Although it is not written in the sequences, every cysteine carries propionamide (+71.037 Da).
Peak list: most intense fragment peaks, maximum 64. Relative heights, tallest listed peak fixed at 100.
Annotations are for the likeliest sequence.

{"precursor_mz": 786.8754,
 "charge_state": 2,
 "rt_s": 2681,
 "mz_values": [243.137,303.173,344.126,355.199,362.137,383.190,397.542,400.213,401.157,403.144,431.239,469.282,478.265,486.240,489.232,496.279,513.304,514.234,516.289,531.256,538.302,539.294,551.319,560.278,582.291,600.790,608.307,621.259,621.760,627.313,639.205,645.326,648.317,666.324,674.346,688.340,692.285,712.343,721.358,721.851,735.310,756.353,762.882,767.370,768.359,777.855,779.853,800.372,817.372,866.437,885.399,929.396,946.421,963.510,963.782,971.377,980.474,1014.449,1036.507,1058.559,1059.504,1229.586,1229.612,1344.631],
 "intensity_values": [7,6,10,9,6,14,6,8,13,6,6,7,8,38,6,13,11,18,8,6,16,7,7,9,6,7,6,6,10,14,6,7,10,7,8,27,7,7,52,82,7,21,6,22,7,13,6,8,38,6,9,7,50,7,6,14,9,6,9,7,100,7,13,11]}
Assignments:
y2 303.17
y3 431.24
y4 560.28
y5 688.34
y6 817.37
y7 946.42
y8 1059.50
y10 1229.61
y11 1344.63
y12^2 721.36
b3 344.13
b4 401.16
b5 514.23
b6 627.31
b7 756.35
b8 885.40
y7-NH3 929.40
y12-H2O^2 712.34
a5 486.24
prec-H2O^2 777.86
int PN[+0.9840]GI 383.19
int PN[+0.9840]GIL 496.28
Suggested sequence: MPN[+0.9840]GILEEQEQQR 99%
Mods: deamidation on N3; Error: +7.2 ppm; Cleavages seen: 11 of 12; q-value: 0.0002; Source protein: Receptor-type tyrosine-protein phosphatase epsilon (PTPRE, P23469); Position in protein: 86-98; Species: Homo sapiens; Measured neutral mass: 1571.736 Da

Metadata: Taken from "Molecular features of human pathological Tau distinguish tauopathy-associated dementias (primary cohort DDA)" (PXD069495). The biological source of the sample is Homo sapiens. The sample: material: cerebral cortex; clinical group: Alzheimer disease; extract: sarkosyl-insoluble fraction. The digesting enzyme was trypsin. What were the spectra measured on? timsTOF Pro.